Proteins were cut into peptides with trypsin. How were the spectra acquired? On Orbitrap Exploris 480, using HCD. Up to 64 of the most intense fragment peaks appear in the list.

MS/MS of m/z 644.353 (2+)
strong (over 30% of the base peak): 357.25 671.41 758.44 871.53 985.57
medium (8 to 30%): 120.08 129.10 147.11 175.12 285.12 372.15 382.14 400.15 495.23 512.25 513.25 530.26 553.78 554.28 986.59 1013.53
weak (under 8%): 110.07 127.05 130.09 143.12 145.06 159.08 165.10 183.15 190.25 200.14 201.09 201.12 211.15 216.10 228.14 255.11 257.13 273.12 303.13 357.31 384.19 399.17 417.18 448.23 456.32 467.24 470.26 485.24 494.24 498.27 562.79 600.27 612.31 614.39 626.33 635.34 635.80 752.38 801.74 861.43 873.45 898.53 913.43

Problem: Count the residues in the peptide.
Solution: Residue count: 14.

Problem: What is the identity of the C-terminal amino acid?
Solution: Lysine, i.e. K.

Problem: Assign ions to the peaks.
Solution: 147.11 = y1 +K | 357.25 = y3 +PI | 456.32 = y4 +V | 614.39 = y6 +GT | 671.41 = y7 +G | 758.44 = y8 +S | 871.53 = y9 +L | 985.57 = y10 +N | 145.06 = b2 +GS | 303.13 = b4 +GT | 417.18 = b5 +N | 530.26 = b6 +L | 129.10 = y1-H2O | 130.09 = y1-NH3 | 127.05 = b2-H2O | 285.12 = b4-H2O | 399.17 = b5-H2O | 400.15 = b5-NH3 | 512.25 = b6-H2O | 600.27 = b7-NH3 | 913.43 = b11-H2O | 635.34 = prec-H2O(2+) | 159.08 = GT internal | 183.15 = PI-CO internal | 200.14 = NL-CO internal | 201.12 = LS internal | 211.15 = PI internal | 216.10 = TN internal | 228.14 = NL internal | 255.11 = GTN-H2O internal | 273.12 = GTN internal

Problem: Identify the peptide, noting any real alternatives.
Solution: GSGTNLSGGTVPIK
Posterior probability: 0.99
Could also be: -

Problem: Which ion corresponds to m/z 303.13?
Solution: The peak at m/z 303.13 is b4: the first 4 residues (GSGT), charge 1+.

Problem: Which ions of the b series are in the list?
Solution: b2, b4, b5 and b6.